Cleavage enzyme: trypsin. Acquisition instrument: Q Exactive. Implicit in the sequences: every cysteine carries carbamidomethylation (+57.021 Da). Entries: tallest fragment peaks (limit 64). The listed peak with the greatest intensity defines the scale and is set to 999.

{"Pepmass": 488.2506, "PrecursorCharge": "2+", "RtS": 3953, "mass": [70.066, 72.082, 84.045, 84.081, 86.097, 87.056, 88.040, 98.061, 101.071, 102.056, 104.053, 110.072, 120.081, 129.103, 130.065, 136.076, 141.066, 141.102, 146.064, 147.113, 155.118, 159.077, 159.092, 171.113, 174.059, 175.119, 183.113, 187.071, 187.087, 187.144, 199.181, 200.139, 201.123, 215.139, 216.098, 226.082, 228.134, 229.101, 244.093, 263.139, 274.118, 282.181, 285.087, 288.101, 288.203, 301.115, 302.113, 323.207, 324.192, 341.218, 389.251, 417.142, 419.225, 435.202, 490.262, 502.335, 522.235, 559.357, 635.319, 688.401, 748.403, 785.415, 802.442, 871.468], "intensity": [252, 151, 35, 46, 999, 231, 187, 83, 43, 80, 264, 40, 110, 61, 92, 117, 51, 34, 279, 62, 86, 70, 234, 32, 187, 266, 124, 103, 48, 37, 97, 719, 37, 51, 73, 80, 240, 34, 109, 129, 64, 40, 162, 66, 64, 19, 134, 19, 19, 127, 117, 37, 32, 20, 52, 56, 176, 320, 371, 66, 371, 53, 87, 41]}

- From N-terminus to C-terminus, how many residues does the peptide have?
  Its length is 8 residues.

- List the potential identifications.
  #1 [+42.0106]-MNEGLTLR (high, 99%)

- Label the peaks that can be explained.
  imm(L/I) 86.10
y5 559.36
a1 146.06
y1 175.12
imm(M) 104.05
imm(N) 87.06
b1 174.06
y3 389.25
y7 802.44
imm(E) 102.06
b2 288.10
y6 688.40
y2 288.20
y4 502.34
y7-NH3 785.42
b3 417.14
imm(E-H2O) 84.05
internal NEG 301.12